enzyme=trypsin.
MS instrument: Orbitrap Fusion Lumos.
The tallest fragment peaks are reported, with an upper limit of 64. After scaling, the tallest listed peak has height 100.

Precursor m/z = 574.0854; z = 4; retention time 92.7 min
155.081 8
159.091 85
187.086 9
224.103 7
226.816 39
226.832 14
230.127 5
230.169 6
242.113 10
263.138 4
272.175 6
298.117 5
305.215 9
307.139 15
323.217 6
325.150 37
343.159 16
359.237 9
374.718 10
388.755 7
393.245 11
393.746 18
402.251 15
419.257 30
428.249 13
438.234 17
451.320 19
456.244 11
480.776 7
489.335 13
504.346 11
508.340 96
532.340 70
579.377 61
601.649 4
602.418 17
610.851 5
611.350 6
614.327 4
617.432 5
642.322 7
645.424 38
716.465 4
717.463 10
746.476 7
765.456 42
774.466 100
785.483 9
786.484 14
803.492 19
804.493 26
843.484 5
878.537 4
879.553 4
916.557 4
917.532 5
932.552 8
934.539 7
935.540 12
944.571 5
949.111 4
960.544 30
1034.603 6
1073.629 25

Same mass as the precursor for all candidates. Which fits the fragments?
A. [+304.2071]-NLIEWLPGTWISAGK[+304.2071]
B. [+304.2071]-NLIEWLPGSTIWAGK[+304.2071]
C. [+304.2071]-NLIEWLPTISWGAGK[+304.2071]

Result: B, [+304.2071]-NLIEWLPGSTIWAGK[+304.2071]. b and y ions matched in the spectrum: 10 for A, 12 for B and 10 for C.

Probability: 99%
Assigned peaks:
451.320 → y1 +K[+304.2071]
508.340 → y2 +G
579.377 → y3 +A
765.456 → y4 +W
878.537 → y5 +I
610.851 → y9++
419.257 → b1 +[+304.2071]-N
532.340 → b2 +L
645.424 → b3 +I
774.466 → b4 +E
960.544 → b5 +W
1073.629 → b6 +L
374.718 → y4-NH3++
504.346 → a2
617.432 → a3
746.476 → a4
932.552 → a5
155.081 → internal PG
224.103 → internal PGS-H2O
242.113 → internal PGS
343.159 → internal PGST
456.244 → internal PGSTI
642.322 → internal PGSTIW
159.091 → imm. W
305.215 → whole tag
611.350 → y9++ 13C
Probable co-eluting peptide: [+304.2071]-ALLNSMVIGVTEGFTK[+304.2071], charge 4, m/z 572.83; its peaks: b2 489.335, b3 602.418, b4 716.465, b5 803.492, b6 934.539